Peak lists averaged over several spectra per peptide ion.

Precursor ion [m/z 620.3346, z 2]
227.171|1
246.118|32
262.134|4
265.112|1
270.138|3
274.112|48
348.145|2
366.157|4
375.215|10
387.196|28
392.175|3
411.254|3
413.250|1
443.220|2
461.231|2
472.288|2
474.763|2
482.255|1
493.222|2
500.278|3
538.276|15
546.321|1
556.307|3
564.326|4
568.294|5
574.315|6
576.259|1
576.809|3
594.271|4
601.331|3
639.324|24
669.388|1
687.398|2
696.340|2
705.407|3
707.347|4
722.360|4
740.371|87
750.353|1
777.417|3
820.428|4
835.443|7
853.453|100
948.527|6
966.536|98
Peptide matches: {"SWLLTTYLDK": "99%"}
Modified residues: none | Calculated mass: 1238.6547 Da | Explained intensity: 91% | Residues whose order the peaks leave open: D9-K10
Interpreted peaks: [(227.171, "int(LL)"), (246.118, "a2"), (262.134, "y2"), (265.112, "int(TY)"), (274.112, "b2"), (348.145, "int(TTY-H2O)"), (366.157, "int(TTY)"), (375.215, "y3"), (387.196, "b3"), (392.175, "int(YLD)"), (413.250, "int(WLL)"), (472.288, "a4"), (474.763, "y8-H2O++"), (493.222, "int(TYLD)"), (500.278, "b4"), (538.276, "y4"), (568.294, "y9-NH3++"), (576.809, "y9++"), (601.331, "b5"), (639.324, "y5"), (722.360, "y6-H2O"), (740.371, "y6"), (835.443, "y7-H2O"), (853.453, "y7"), (948.527, "y8-H2O"), (966.536, "y8")]

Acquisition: Species of origin: Zea mays. Fragmented by CID.